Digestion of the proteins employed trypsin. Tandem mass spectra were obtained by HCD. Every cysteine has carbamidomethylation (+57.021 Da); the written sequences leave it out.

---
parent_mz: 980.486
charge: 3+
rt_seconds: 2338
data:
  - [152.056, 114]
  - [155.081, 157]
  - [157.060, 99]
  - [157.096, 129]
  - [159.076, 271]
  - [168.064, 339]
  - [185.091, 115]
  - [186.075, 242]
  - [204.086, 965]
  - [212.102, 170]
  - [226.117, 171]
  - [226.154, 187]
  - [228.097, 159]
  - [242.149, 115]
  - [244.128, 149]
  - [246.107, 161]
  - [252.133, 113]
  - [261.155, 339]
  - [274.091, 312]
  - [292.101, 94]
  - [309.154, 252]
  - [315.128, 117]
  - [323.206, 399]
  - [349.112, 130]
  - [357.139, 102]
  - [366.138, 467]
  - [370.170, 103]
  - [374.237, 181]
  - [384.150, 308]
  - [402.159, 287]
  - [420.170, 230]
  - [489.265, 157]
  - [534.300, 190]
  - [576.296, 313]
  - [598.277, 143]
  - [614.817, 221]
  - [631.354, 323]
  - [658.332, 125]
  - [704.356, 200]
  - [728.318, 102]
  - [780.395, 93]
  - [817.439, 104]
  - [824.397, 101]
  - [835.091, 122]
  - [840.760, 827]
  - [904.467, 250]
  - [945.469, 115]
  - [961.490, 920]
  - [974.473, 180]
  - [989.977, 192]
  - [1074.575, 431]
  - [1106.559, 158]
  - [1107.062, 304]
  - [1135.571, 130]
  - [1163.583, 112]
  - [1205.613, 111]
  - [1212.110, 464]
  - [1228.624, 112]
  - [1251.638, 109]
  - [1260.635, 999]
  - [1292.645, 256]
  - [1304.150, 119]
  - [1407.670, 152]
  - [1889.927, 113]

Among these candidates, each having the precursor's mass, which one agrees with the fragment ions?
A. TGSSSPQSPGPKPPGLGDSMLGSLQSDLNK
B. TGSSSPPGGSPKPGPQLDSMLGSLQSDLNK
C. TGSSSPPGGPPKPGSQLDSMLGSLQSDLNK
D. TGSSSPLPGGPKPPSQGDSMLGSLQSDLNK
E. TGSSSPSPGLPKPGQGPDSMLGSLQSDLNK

TGSSSPPGGPPKPGSQLDSMLGSLQSDLNK, option C. Count the b and y ions that match: 20 for A, 23 for B, 25 for C, 22 for D and 20 for E.

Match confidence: very high
Fragment matches: {"int. PG": 155.08, "int. SP-CO": 157.10, "b2": 159.08, "int. SP": 185.09, "int. PGG": 212.10, "int. PK": 226.15, "b3-H2O": 228.10, "int. QL": 242.15, "y2-NH3": 244.13, "b3": 246.11, "int. PPG": 252.13, "y2": 261.16, "int. PPGG": 309.15, "b4-H2O": 315.13, "int. PPK": 323.21, "int. PGSQ": 370.17, "y3": 374.24, "b5-H2O": 402.16, "b5": 420.17, "y4": 489.27, "int. PGGPPK": 534.30, "y5": 576.30, "int. PGSQLD": 598.28, "y6": 704.36, "b9": 728.32, "y7": 817.44, "b18^2+": 824.40, "y8": 904.47, "y18^2+": 945.47, "y9": 961.49, "p-H2O^3+": 974.47, "b21^2+": 989.98, "y10": 1074.58, "y21^2+": 1106.56, "y21^2+ M+1": 1107.06, "y23^2+": 1163.58, "y11": 1205.61, "y24^2+": 1212.11, "y25-H2O^2+": 1251.64, "y25^2+": 1260.64, "y12": 1292.65, "y26^2+": 1304.15, "y13": 1407.67, "y18": 1889.93}